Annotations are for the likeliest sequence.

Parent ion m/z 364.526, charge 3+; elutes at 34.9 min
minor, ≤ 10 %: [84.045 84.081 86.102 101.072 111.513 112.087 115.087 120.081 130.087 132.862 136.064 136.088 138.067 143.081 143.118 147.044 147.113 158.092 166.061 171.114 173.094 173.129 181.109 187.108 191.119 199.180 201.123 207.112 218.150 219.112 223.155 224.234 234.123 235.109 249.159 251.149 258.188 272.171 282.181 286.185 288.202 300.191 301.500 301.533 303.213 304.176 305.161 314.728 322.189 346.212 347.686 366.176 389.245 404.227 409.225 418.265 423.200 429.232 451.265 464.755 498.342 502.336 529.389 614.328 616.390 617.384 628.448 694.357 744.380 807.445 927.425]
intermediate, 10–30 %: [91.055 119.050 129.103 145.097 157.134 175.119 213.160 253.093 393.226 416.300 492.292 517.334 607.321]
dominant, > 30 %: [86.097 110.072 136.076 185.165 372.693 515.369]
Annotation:
- y1, 175.119
- y2, 322.189
- y3, 393.226
- y4, 492.292
- y5, 607.321
- y6, 744.380
- y6(2+), 372.693
- y7(2+), 429.232
- y8(2+), 464.755
- b2, 235.109
- y1-NH3, 158.092
- y2-H2O, 304.176
- y2-NH3, 305.161
- b4-H2O(2+), 234.123
- a2, 207.112
- int VA-CO, 143.118
- int VA, 171.114
- int AF-CO, 191.119
- int AF, 219.112
- int IH-CO, 223.155
- int IH, 251.149
- int HD, 253.093
- int IHD, 366.176
- int HDVA, 423.200
- imm L/I, 86.097
- imm H, 110.072
- imm R-NH3, 112.087
- imm F, 120.081
- imm Y, 136.076
Top hit: YAIHDVAFR
ID confidence: very strong, 99%
Molecular formula: C51H74N14O13
Calculated mass: 1090.5560 Da
Intensity explained: 54%
Bonds covered: 8 of 8
Precursor neutral mass: 1090.556 Da

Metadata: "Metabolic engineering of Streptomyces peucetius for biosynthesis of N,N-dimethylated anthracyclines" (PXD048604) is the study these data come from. The sample under study is from Streptomyces peucetius subsp. caesius. Digestion: trypsin. Mass spectrometer: Q Exactive HF. Fragmentation method: HCD.